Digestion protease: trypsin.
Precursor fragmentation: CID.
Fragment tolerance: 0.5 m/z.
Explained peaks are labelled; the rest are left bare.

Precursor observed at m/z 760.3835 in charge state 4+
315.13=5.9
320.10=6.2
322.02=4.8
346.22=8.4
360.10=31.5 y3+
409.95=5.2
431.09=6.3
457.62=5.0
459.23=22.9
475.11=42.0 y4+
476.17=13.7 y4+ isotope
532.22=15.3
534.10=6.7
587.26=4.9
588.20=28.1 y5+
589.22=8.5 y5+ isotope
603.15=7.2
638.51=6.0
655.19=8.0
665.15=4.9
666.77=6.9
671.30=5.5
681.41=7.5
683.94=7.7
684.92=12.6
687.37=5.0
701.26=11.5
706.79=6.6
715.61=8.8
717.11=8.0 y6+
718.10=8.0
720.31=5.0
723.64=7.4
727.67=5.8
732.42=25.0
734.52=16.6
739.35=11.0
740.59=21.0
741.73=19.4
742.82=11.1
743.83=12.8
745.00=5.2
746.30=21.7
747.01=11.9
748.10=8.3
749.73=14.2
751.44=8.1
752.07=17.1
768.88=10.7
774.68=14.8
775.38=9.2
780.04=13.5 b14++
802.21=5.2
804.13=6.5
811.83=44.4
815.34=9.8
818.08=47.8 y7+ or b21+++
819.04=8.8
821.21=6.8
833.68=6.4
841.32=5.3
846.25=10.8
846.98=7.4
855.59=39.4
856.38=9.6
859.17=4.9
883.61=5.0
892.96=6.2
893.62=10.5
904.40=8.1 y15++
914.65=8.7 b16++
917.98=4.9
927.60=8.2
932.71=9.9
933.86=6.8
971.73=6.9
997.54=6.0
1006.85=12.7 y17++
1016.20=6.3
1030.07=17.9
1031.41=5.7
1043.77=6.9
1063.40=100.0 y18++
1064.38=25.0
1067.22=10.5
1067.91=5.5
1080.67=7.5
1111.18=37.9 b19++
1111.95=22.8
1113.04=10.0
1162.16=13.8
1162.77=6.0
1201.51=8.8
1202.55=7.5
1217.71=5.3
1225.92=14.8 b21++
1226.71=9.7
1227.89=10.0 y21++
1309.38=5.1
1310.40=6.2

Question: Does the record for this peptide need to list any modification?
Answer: Modifications to report: none.

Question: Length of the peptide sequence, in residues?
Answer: It has 26 residues.

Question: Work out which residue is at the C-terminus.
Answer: The residue is arginine (R).

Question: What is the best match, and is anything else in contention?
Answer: LEGERDITLGFVDLLRDDYTEIDANR (almost certain)

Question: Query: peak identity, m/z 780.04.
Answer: m/z 780.04 is due to b14++, that is, the first 14 residues (LEGERDITLGFVDL), charge 2+.

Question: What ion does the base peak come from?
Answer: m/z 1063.40 corresponds to y18++, i.e. the last 18 residues (LGFVDLLRDDYTEIDANR), charge 2+.

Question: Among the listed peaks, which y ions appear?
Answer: y3, y4, y5, y6, y15, y17, y18 and y21.

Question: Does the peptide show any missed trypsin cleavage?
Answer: After R5 and R16; 2 in total.